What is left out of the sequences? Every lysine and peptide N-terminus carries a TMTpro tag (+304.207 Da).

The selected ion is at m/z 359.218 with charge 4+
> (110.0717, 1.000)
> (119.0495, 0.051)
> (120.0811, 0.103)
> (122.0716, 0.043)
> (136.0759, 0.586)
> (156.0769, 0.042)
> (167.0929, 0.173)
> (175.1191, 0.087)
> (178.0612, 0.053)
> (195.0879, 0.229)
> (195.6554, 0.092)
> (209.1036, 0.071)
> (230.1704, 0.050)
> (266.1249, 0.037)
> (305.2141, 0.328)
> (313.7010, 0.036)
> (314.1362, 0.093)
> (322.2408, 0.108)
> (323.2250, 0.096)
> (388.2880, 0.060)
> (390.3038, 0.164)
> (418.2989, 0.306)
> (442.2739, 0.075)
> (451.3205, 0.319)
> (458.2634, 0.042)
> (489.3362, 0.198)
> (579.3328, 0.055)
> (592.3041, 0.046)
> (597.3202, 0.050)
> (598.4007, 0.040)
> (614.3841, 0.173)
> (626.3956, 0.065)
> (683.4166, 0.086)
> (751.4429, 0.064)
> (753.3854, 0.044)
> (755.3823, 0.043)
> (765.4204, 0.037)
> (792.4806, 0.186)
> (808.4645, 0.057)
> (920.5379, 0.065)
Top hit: IAHGHYK (confidence 0.99)
Mods: only the fixed ones; Elemental formula: C54[13C]14H106N14[15N]4O15; Bonds covered: 6 of 6; From protein: C4b-binding protein alpha chain (C4BPA, P04003); Location: 432-438; Organism: Homo sapiens; Precursor neutral mass: 1432.843 Da
Matched peaks: 451.3205 (y1); 614.3841 (y2); 751.4429 (y3); 808.4645 (y4); 418.2989 (b1); 489.3362 (b2); 626.3956 (b3); 313.7010 (b3(2+)); 683.4166 (b4); 390.3038 (a1); 598.4007 (a3); 167.0929 (HG-28 internal); 195.0879 (HG internal); 209.1036 (AH internal); 266.1249 (AHG internal); 110.0717 (H immonium); 136.0759 (Y immonium); 305.2141 (cleaved tag)

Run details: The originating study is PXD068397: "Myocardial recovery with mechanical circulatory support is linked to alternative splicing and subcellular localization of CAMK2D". Taxon: Homo sapiens. The enzyme used for digestion was trypsin. MS instrument: Q Exactive HF-X. The peak lists were processed by MaxQuant, which moves fragments of known charge to their 1+ m/z.